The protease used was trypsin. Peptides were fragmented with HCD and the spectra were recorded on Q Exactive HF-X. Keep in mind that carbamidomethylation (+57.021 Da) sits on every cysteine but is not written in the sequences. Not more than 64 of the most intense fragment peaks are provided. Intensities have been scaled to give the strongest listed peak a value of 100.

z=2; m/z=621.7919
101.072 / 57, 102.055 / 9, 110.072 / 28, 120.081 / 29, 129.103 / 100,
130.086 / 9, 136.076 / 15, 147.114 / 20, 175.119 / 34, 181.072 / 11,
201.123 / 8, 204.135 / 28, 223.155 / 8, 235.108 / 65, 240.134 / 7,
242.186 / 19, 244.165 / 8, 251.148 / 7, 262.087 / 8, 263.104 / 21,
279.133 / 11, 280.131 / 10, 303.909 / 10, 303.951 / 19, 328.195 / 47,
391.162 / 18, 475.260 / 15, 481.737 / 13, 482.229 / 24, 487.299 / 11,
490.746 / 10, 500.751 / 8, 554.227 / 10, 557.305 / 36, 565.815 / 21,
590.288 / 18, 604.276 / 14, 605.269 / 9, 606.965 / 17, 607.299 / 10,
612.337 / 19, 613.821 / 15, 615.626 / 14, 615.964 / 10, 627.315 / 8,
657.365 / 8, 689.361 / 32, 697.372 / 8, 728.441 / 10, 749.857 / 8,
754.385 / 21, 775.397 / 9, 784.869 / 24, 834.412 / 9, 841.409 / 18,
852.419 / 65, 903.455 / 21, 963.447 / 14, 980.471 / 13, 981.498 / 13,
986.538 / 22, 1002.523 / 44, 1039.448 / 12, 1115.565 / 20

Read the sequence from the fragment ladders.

The precursor ion at m/z 621.7919 carries charge 2+, so its neutral mass is 1241.569 Da.

y ions read from the C-terminal end; the starting point is water plus a proton (19.018):
y1 147.114: +128.096 = K
y2 204.135: +57.021 = G
y4 475.260: +271.125 = tentatively D + R, order unknown
y5 590.288: +115.028 = D
y6 689.361: +99.073 = V
y7 852.419: +163.058 = Y
y8 980.471: +128.052 = Q
Last y ion to whole peptide (MH+): 262.11 = tentatively D + F, order unknown

The b ions, taken from the N-terminus, build up from a proton (1.007):
b2 263.104: +262.097 = tentatively D + F, or M + M, order unknown
b3 391.162: +128.058 = Q
b4 554.227: +163.065 = Y
b? 1039.448: +485.221 = a gap of unknown composition
The gap from the last b ion to the whole peptide (MH+, less water) is 185.12, which corresponds to tentatively G + K, order unknown

Reading, N- to C-terminus: [262.097 Da]QYVD[271.125 Da]GK (unresolved stretches are given as masses).

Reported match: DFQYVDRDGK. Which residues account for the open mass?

DF weighs 262.095, for the gap of 262.097.
RD weighs 271.128, for the gap of 271.125.
Its calculated mass is 1241.568 Da, and the precursor gives 1241.569.

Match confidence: 0.99
Assignments: 101.072 is imm Q; 120.081 is imm F; 129.103 is y1-H2O; 130.086 is y1-NH3; 136.076 is imm Y; 147.114 is y1; 204.135 is y2; 235.108 is a2; 263.104 is b2; 391.162 is b3; 475.260 is y4; 481.737 is y8-H2O²⁺; 482.229 is y8-NH3²⁺; 490.746 is y8²⁺; 554.227 is b4; 590.288 is y5; 689.361 is y6; 834.412 is y7-H2O; 852.419 is y7; 963.447 is y8-NH3; 980.471 is y8; 1039.448 is b8